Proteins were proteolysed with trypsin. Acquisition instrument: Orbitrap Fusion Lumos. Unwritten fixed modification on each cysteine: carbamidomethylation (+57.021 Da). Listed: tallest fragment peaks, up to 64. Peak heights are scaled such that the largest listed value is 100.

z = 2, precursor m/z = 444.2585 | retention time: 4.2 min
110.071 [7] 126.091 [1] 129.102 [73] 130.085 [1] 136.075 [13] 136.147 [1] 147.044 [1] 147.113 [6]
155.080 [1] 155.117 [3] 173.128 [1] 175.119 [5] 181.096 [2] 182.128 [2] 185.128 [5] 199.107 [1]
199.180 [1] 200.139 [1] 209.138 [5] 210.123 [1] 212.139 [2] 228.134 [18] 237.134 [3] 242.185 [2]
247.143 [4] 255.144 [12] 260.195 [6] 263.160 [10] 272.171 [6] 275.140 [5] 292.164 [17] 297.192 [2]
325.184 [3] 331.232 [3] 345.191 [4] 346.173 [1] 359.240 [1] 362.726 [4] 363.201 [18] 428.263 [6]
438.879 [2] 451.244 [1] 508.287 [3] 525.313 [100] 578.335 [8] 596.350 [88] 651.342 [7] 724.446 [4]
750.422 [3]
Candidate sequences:
- YKAPGVPR - 99%
Elemental formula: C41H66N12O10 | Matched intensity: 64% | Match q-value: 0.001 | Order not shown by the fragments: G5-V6
Fragment annotation: 136.075 is Y immonium, 155.080 is int. PG, 175.119 is y1, 200.139 is int. KA, 255.144 is y2-NH3, 263.160 is y5++, 272.171 is y2, 275.140 is b2-NH3, 292.164 is b2, 297.192 is int. KAP, 325.184 is int. APGV, 345.191 is b3-H2O, 346.173 is b3-NH3, 362.726 is y7++, 363.201 is b3, 428.263 is y4, 508.287 is y5-NH3, 525.313 is y5, 596.350 is y6, 724.446 is y7